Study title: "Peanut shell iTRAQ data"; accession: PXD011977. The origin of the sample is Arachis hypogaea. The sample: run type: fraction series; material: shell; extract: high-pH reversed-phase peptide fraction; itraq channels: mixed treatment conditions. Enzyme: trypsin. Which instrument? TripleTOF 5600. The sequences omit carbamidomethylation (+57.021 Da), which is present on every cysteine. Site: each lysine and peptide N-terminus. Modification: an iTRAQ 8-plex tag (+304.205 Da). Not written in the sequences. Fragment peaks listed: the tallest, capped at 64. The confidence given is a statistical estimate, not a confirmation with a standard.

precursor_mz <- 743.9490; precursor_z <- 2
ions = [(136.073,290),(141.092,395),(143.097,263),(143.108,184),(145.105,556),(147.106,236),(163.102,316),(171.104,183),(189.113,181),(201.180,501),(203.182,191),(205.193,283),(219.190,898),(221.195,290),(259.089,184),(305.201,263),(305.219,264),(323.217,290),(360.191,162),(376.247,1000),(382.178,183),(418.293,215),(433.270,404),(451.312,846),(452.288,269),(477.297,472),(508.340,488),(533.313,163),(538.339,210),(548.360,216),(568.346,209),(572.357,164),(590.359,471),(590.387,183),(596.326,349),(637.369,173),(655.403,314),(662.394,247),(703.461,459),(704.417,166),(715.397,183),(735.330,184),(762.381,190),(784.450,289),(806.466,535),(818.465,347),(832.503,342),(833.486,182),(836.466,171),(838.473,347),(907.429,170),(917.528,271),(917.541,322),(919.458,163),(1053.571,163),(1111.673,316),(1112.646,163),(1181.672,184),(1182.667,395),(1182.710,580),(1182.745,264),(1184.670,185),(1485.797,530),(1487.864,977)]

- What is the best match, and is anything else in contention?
  ATLLEFGK, probability 99%

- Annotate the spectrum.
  {"b1": 376.25, "y1": 451.31, "y2": 508.34, "b2": 477.30, "b4": 703.46, "b5": 832.50, "y7": 1111.67, "y3": 655.40, "y4": 784.45, "b3": 590.39}

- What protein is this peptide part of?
  Uncharacterized protein (Ahy_A01g001768, A0A445EPD7), residues 1066 to 1073.

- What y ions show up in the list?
  y1, y2, y3, y4 and y7.

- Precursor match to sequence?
  Calc. m/z 743.9581, error -12.2 ppm.